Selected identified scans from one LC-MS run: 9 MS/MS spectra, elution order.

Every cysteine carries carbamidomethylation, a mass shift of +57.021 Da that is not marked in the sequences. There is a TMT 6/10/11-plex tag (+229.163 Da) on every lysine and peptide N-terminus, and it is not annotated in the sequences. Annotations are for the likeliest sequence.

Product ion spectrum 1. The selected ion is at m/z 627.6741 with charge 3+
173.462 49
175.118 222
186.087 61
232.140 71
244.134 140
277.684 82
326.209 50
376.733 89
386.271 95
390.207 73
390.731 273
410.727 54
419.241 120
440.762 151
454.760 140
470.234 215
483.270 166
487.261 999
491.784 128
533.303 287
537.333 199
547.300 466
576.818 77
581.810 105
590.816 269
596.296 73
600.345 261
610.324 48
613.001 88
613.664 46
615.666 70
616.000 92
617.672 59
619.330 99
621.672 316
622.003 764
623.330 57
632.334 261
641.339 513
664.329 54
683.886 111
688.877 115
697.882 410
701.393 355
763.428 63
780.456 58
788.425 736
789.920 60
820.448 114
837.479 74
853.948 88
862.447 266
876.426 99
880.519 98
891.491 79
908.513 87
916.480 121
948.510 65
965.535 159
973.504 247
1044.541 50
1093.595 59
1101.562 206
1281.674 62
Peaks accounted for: 175.12 (y1 +R), 390.21 (y3 +SQ), 487.26 (y4 +P), 244.13 (y4^2), 600.35 (y5 +L), 701.39 (y6 +T), 788.43 (y7 +S), 916.48 (y8 +Q), 973.50 (y9 +G), 1044.54 (y10 +A), 1101.56 (y11 +G), 664.33 (y13^2 +PE), 386.27 (b1 +R), 277.68 (b3^2 +PA), 326.21 (b4^2 +P), 780.46 (b5 +E), 390.73 (b5^2), 837.48 (b6 +G), 419.24 (b6^2), 908.51 (b7 +A), 454.76 (b7^2), 965.54 (b8 +G), 483.27 (b8^2), 1093.60 (b9 +Q), 547.30 (b9^2), 590.82 (b10^2 +S), 1281.67 (b11 +T), 641.34 (b11^2), 697.88 (b12^2 +L), 789.92 (b14^2 +PS), 853.95 (b15^2 +Q), 470.23 (y4-NH3), 537.33 (b3-NH3), 763.43 (b5-NH3), 820.45 (b6-NH3), 410.73 (b6-NH3^2), 891.49 (b7-NH3), 948.51 (b8-NH3), 581.81 (b10-H2O^2), 632.33 (b11-H2O^2), 688.88 (b12-H2O^2), 880.52 (a7), 621.67 (parent-H2O^3), 622.00 (parent-NH3^3), 186.09 (int(GQ))
Call: RPAPEGAGQSTLPSQR
Assignment confidence: very strong
PTMs: only the fixed ones; Precursor neutral mass: 1880.000 Da

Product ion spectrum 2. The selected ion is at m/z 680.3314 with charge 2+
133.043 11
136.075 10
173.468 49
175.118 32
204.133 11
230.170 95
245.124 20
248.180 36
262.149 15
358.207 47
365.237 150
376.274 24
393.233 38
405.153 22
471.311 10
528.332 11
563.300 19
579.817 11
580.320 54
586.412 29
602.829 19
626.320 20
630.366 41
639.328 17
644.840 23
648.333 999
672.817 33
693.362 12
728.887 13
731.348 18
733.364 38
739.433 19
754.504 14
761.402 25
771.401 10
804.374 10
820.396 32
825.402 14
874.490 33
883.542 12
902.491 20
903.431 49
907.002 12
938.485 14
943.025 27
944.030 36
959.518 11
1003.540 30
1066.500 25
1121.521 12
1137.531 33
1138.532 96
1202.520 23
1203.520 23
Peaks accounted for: 175.12 (y1 +R), 262.15 (y2 +S), 733.36 (y6), 820.40 (y7 +S), 393.23 (b1 +Y), 825.40 (b5), 938.49 (b6 +L), 245.12 (y2-NH3), 405.15 (y3-NH3), 903.43 (y8-CH4SO), 563.30 (b3-CH4SO), 761.40 (b5-CH4SO), 874.49 (b6-CH4SO), 365.24 (a1), 648.33 (parent-CH4SO^2), 133.04 (imm(C(cam))), 136.08 (imm(Y)), 230.17 (whole tag)
Call: YM[Oxidation]SPTLCSR
Assignment confidence: very strong
PTMs: oxidation on M2; Precursor neutral mass: 1358.648 Da

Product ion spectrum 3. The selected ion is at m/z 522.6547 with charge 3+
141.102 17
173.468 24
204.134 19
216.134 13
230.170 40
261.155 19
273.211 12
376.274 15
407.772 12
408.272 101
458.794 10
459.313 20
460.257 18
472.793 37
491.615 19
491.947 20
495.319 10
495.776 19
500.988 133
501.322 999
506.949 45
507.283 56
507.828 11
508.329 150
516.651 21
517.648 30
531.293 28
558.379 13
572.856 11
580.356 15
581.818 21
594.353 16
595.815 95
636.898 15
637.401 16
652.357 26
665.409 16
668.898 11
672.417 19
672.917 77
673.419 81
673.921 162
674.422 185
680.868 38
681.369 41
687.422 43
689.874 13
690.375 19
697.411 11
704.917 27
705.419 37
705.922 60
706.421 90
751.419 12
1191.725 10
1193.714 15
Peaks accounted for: 376.27 (y1 +K), 751.42 (y4 +EVM[Oxidation]), 408.27 (b3^2 +LKD), 472.79 (b4^2 +E), 459.31 (y2-CH4SO), 558.38 (y3-CH4SO), 687.42 (y4-CH4SO), 501.32 (parent-CH4SO^3), 516.65 (parent-H2O^3), 230.17 (whole tag)
Call: LKDEVM[Oxidation]K
Assignment confidence: strong
PTMs: oxidation on M6; Precursor neutral mass: 1564.942 Da

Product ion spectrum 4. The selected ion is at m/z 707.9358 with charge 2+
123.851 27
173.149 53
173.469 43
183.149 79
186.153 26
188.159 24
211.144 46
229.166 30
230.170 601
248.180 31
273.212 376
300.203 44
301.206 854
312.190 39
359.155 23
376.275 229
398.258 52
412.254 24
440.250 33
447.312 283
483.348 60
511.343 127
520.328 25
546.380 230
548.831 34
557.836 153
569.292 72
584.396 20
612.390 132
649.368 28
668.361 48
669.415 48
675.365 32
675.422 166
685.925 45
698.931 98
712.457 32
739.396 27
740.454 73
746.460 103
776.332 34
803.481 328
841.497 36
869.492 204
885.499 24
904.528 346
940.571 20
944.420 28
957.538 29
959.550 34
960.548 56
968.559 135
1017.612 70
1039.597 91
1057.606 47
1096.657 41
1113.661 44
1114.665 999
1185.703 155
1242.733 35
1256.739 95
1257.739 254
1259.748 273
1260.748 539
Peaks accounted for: 376.28 (y1 +K), 447.31 (y2 +A), 546.38 (y3 +V), 675.42 (y4 +E), 746.46 (y5 +A), 803.48 (y6 +G), 904.53 (y7 +T), 1017.61 (y8 +L), 1114.67 (y9 +P), 557.84 (y9^2), 301.21 (b1 +A), 398.26 (b2 +P), 511.34 (b3 +L), 612.39 (b4 +T), 669.42 (b5 +G), 740.45 (b6 +A), 869.49 (b7 +E), 968.56 (b8 +V), 1039.60 (b9 +A), 1096.66 (y9-H2O), 548.83 (y9-H2O^2), 273.21 (a1), 483.35 (a3), 584.40 (a4), 712.46 (a6), 841.50 (a7), 940.57 (a8), 698.93 (parent-H2O^2), 183.15 (int(PL-CO)), 211.14 (int(PL)), 312.19 (int(PLT)), 359.16 (int(TGAE)), 440.25 (int(PLTGA)), 569.29 (int(PLTGAE)), 230.17 (whole tag)
Call: APLTGAEVAK
Assignment confidence: very strong
PTMs: only the fixed ones; Precursor neutral mass: 1413.857 Da

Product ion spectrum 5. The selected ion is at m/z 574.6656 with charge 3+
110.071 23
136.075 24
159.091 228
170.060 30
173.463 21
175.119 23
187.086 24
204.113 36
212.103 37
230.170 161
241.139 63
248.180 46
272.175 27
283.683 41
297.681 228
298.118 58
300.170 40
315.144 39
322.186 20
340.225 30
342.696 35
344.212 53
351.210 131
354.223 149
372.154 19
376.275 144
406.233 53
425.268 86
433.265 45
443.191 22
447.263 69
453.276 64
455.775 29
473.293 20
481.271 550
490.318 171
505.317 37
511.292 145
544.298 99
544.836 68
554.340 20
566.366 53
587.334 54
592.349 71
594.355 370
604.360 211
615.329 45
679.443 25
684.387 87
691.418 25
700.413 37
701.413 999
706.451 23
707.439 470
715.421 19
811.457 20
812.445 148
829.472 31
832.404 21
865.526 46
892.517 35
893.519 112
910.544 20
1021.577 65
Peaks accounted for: 376.28 (y1 +K), 490.32 (y2 +N), 604.36 (y3 +N), 701.41 (y4 +P), 351.21 (y4^2), 829.47 (y5 +Q), 344.21 (b1 +N), 481.27 (b2 +H), 241.14 (b2^2), 594.36 (b3 +I), 297.68 (b3^2), 707.44 (b4 +L), 354.22 (b4^2), 893.52 (b5 +W), 447.26 (b5^2), 1021.58 (b6 +Q), 511.29 (b6^2), 473.29 (y2-NH3), 587.33 (y3-NH3), 684.39 (y4-NH3), 342.70 (y4-NH3^2), 812.45 (y5-NH3), 453.28 (a2), 566.37 (a3), 679.44 (a4), 865.53 (a5), 212.10 (int(PN)), 272.18 (int(LW-CO)), 300.17 (int(LW)), 315.14 (int(WQ)), 110.07 (imm(H)), 159.09 (imm(W)), 230.17 (whole tag)
Call: NHILWQPNNK
Assignment confidence: very strong
PTMs: only the fixed ones; Precursor neutral mass: 1720.975 Da

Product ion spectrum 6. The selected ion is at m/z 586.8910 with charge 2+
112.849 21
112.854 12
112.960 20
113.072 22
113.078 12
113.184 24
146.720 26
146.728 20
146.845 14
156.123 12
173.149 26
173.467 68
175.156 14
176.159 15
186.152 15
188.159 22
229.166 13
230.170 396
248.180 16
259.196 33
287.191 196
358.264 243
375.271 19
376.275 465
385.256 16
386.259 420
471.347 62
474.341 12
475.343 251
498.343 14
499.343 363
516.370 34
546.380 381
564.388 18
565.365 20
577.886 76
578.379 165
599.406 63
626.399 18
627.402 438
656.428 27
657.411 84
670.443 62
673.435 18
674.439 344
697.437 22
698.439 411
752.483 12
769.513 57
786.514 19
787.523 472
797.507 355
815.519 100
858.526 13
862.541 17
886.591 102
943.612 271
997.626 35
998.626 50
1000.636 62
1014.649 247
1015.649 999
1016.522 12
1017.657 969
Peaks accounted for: 376.28 (y1 +K), 475.34 (y2 +V), 546.38 (y3 +A), 674.44 (y4 +Q), 787.52 (y5 +L), 886.59 (y6 +V), 287.19 (b1 +G), 386.26 (b2 +V), 499.34 (b3 +L), 627.40 (b4 +Q), 698.44 (b5 +A), 797.51 (b6 +V), 656.43 (y4-H2O), 657.41 (y4-NH3), 259.20 (a1), 358.26 (a2), 471.35 (a3), 599.41 (a4), 670.44 (a5), 769.51 (a6), 577.89 (parent-H2O^2), 578.38 (parent-NH3^2), 230.17 (whole tag)
Call: GVLQAVK
Assignment confidence: very strong
PTMs: only the fixed ones; Precursor neutral mass: 1171.767 Da

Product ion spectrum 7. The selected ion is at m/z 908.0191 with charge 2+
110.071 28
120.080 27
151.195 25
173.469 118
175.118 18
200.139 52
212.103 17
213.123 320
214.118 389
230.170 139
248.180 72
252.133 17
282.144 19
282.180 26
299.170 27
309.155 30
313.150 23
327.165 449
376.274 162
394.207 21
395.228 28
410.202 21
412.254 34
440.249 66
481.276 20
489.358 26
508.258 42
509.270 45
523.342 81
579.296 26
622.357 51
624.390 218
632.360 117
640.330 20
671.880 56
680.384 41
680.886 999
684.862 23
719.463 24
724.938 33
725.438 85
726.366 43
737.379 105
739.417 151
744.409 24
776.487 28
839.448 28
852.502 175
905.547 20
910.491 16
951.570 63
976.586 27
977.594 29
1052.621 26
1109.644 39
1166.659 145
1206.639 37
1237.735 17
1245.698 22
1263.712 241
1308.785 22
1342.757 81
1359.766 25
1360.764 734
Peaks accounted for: 376.27 (y1 +K), 489.36 (y2 +I), 905.55 (y6), 976.59 (y7 +A), 508.26 (b2 +YD), 579.30 (b3 +A), 726.37 (b4 +F), 839.45 (b5 +I), 910.49 (b6 +A), 120.08 (imm(F)), 230.17 (whole tag), 977.59 (y7 M+1)
Call: YDAFIASESLIK
Assignment confidence: strong
PTMs: only the fixed ones; Precursor neutral mass: 1814.024 Da

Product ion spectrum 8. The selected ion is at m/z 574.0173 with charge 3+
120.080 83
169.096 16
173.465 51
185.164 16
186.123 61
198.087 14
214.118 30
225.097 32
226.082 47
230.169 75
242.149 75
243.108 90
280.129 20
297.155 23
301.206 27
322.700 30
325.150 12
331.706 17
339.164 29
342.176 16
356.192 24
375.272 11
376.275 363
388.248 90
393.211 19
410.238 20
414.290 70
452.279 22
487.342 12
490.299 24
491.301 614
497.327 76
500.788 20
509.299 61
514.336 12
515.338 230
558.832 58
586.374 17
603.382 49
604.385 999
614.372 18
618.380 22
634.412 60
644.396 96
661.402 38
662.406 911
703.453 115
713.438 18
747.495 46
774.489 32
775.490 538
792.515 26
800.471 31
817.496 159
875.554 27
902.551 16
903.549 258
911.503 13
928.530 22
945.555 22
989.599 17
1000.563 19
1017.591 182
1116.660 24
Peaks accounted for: 376.28 (y1 +K), 491.30 (y2 +D), 604.39 (y3 +I), 703.45 (y4 +V), 817.50 (y5 +N), 945.56 (y6 +Q), 301.21 (b1 +A), 414.29 (b2 +L), 515.34 (b3 +T), 662.41 (b4 +F), 775.49 (b5 +L), 903.55 (b6 +Q), 1017.59 (b7 +N), 1116.66 (b8 +V), 586.37 (y3-H2O), 800.47 (y5-NH3), 928.53 (y6-NH3), 497.33 (b3-H2O), 644.40 (b4-H2O), 1000.56 (b7-NH3), 487.34 (a3), 634.41 (a4), 747.50 (a5), 875.55 (a6), 989.60 (a7), 186.12 (int(NV-CO)), 214.12 (int(NV)), 242.15 (int(LQ)), 243.11 (int(QN)), 342.18 (int(QNV)), 356.19 (int(LQN)), 120.08 (imm(F)), 230.17 (whole tag)
Call: ALTFLQNVIDK
Assignment confidence: very strong
PTMs: only the fixed ones; Precursor neutral mass: 1719.030 Da

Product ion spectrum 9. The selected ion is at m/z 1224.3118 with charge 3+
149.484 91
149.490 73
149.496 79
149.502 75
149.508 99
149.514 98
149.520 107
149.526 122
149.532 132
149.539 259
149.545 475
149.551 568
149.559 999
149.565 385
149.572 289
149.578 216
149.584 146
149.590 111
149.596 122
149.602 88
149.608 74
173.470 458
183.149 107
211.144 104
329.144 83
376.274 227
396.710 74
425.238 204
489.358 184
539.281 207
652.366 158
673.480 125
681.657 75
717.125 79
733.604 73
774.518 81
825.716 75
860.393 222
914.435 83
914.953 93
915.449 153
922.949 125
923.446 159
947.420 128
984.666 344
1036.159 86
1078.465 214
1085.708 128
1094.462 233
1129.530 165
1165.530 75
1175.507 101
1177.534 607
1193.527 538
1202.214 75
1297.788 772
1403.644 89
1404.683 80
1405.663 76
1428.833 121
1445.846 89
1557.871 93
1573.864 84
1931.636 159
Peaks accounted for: 376.27 (y1 +K), 489.36 (y2 +L), 673.48 (y4 +AI), 774.52 (y5 +T), 984.67 (y7 +PL), 1085.71 (y8 +T), 1297.79 (y10 +PD), 1428.83 (y11 +M), 1557.87 (y12 +E), 860.39 (b7), 947.42 (b8 +S), 1094.46 (b9 +M[Oxidation]), 1193.53 (b10 +V), 1129.53 (b10-CH4SO), 1175.51 (b10-H2O), 1165.53 (a10), 329.14 (int(VDN)), 425.24 (int(PLVD)), 539.28 (int(PLVDN)), 652.37 (int(PLVDNL))
Call: GESGANDSM[Oxidation]VPLVDNLLGVEMPDTPLTAILK
Assignment confidence: strong
PTMs: oxidation on M9; Precursor neutral mass: 3669.914 Da

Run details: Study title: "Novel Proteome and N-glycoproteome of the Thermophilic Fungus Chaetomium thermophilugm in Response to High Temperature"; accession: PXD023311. Species sampled: Thermochaetoides thermophila. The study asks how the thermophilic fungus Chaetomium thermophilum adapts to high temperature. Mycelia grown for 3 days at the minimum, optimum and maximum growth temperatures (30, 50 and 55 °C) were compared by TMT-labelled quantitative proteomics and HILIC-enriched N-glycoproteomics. The sample: strain: CGMCC 3.17990; material: mycelium; medium: CCM medium; time: 3 days growth; temperature: 30, 50 and 55 °C mixed in one TMT set; fraction: 6. For digestion, trypsin was used. Note that the data were acquired on Q Exactive Plus with HCD fragmentation.